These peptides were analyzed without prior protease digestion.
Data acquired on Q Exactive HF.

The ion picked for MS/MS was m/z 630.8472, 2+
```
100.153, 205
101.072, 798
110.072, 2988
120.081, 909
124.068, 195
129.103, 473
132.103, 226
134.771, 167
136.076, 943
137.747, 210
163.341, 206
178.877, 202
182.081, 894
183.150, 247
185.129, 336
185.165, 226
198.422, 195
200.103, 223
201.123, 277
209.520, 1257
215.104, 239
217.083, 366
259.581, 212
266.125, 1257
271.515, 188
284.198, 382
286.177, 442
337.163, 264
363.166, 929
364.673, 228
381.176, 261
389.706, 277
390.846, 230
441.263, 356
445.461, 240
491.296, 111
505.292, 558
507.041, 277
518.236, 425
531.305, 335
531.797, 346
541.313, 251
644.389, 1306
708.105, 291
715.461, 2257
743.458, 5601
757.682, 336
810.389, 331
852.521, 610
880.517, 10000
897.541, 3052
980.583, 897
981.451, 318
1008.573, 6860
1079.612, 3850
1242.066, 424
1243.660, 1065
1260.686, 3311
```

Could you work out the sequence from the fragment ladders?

The neutral mass is 1259.680 Da for the 2+ precursor at m/z 630.8472.

y ions: C-terminus first, starting mass water plus a proton (19.018):
y1 182.081: +163.063 = Y
y3 381.176: +199.095 = a gap, perhaps A + Q
y4 518.236: +137.060 = H
How far from the last y ion to MH+? 742.45 = a gap (residues unknown)

b series, N-terminal end first, starting from the mass of a proton (1.007):
b? 531.305: +530.298 = a gap (residues unknown)
b? 644.389: +113.084 = L/I
b? 743.458: +99.069 = V
b? 880.517: +137.059 = H
b? 1008.573: +128.056 = Q
b? 1079.612: +71.039 = A
Delta mass, final b ion to full peptide (MH+ minus water): 163.06 = Y

Sequence with mass gaps: <530.298>LVHQAY. L = Leu or Ile.

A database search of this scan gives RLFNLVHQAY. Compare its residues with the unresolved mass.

530.298: RLFN, 530.297 by calculation
The peptide's calculated mass is 1259.677 Da.

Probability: 99%
Ions assigned: b7+ = 880.52 | b8+ = 1008.57 | b6+ = 743.46 | b9+ = 1079.61 | p+ = 1260.69 | H immonium = 110.07 | a6+ = 715.46 | b5+ = 644.39 | internal HQ = 266.13 | Y immonium = 136.08 | y3-H2O+ = 363.17 | F immonium = 120.08 | a8+ = 980.58 | y1+ = 182.08 | Q immonium = 101.07 | a7+ = 852.52 | y4+ = 518.24 | b9-NH3++ = 531.80 | b4+ = 531.31 | internal HQA = 337.16 | y3+ = 381.18 | internal QA = 200.10